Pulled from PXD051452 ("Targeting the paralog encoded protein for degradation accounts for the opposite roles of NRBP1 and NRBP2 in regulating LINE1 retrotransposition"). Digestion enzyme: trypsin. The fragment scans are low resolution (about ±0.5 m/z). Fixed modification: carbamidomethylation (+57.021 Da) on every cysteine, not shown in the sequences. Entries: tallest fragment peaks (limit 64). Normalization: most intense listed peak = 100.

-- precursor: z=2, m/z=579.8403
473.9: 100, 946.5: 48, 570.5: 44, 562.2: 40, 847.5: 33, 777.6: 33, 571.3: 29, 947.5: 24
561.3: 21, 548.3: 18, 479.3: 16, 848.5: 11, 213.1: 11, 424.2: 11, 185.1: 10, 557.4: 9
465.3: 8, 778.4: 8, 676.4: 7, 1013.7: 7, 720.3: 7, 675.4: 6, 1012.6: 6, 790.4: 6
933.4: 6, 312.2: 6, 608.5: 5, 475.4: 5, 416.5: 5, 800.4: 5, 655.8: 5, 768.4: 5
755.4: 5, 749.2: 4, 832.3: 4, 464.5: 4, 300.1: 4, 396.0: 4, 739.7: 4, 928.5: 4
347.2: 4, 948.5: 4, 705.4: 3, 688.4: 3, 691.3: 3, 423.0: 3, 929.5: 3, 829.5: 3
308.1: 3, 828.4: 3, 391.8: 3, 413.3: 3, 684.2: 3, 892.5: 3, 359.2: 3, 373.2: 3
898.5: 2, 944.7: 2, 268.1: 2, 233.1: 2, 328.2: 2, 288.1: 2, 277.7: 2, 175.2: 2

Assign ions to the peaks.
347.2 -> y3 +AEK; 475.4 -> y4 +K; 675.4 -> y6 +SL; 790.4 -> y7 +D; 847.5 -> y8 +G; 424.2 -> y8^2+; 946.5 -> y9 +V; 473.9 -> y9^2+; 213.1 -> b2 +LV; 312.2 -> b3 +V; 1012.6 -> b10; 829.5 -> y8-18; 928.5 -> y9-18; 185.1 -> a2; 570.5 -> precursor-18^2+; 848.5 -> y8 isotope; 947.5 -> y9 isotope

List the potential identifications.
1. LVVGDSLKAEK [confident, 99%]

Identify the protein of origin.
Protein PRRC2A (PRRC2A, P48634), residues 1773 to 1783.

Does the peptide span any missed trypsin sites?
1 found, after K8.